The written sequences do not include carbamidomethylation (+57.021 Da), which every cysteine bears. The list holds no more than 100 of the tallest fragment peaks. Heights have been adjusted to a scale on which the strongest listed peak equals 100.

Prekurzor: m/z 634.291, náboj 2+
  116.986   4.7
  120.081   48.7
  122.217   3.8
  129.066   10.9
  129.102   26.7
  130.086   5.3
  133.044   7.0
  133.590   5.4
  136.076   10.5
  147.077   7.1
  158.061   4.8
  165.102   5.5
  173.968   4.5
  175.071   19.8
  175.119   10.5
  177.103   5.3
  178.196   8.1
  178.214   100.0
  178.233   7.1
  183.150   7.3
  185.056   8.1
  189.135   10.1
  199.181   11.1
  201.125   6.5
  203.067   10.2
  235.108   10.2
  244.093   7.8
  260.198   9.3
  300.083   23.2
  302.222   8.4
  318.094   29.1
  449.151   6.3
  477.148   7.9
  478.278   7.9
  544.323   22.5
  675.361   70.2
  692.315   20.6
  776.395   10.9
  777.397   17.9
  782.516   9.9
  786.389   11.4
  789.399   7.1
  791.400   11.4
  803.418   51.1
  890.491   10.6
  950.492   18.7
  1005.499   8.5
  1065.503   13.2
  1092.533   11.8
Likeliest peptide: DSDFQMNQLR(me)
How sure: high, 85%
Formula: C52H82N16O19S; Calculated monoisotopic mass: 1266.5663 Da; Bonds covered: 7 of 9; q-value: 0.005; Precursor neutral mass: 1266.567 Da; Order taken from the database: D1-S2, N7-Q8
Annotation: 120.081: imm(F), 175.071: a2, 185.056: b2-H2O, 189.135: y1, 203.067: b2, 300.083: b3-H2O, 302.222: y2, 318.094: b3, 544.323: y4, 675.361: y5, 786.389: y6-NH3, 803.418: y6, 950.492: y7, 1065.503: y8

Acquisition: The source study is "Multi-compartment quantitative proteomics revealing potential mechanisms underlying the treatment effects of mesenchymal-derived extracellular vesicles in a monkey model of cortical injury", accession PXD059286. Source species: Macaca mulatta. Sample conditions: material: depleted plasma; health: cortical injury of primary motor cortex; time: 14 days after injury (before second infusion). enzyme=trypsin. Measured on Orbitrap Fusion Lumos (HCD).